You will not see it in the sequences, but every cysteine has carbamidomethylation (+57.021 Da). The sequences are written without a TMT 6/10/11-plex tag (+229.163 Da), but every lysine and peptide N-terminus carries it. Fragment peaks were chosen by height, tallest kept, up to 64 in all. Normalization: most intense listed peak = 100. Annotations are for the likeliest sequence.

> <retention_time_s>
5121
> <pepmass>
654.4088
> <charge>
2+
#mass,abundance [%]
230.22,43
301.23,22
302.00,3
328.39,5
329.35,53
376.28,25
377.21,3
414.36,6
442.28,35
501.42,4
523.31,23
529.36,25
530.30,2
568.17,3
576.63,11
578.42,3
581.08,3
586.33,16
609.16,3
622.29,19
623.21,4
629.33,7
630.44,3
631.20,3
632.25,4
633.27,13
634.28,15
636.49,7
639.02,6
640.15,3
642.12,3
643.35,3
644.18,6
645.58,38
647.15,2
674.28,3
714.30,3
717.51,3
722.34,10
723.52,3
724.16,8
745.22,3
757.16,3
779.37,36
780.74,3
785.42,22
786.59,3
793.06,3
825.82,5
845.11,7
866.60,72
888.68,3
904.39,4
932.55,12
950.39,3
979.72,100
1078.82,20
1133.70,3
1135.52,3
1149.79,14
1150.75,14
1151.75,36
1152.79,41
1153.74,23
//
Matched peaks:
376.28 y1 +K
523.31 y2 +F
722.34 y4 +AQ
779.37 y5 +G
866.60 y6 +S
979.72 y7 +I
329.35 b1 +V
442.28 b2 +I
529.36 b3 +S
586.33 b4 +G
785.42 b6 +AQ
932.55 b7 +F
634.28 y3-17
301.23 a1
414.36 a2
501.42 a3
645.58 p-18(2+)
377.21 y1 M+1
530.30 b3 M+1
723.52 y4 M+1
786.59 b6 M+1
Leading candidate: VISGAQFK
Probability correct: 99%
Mods: only the fixed ones
Calculated monoisotopic mass: 1306.8015 Da
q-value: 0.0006
Order taken from the database: A5-Q6

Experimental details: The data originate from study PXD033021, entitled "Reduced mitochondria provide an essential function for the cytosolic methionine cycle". Derived from Paratrimastix pyriformis. Sample details: material: cells; tmt channels: differential centrifugation subcellular fractions (LOPIT). Proteins were digested with trypsin. The mass spectrometer used was Orbitrap Fusion, with CID as the fragmentation method. Expect fragment mass errors of up to 0.5 m/z.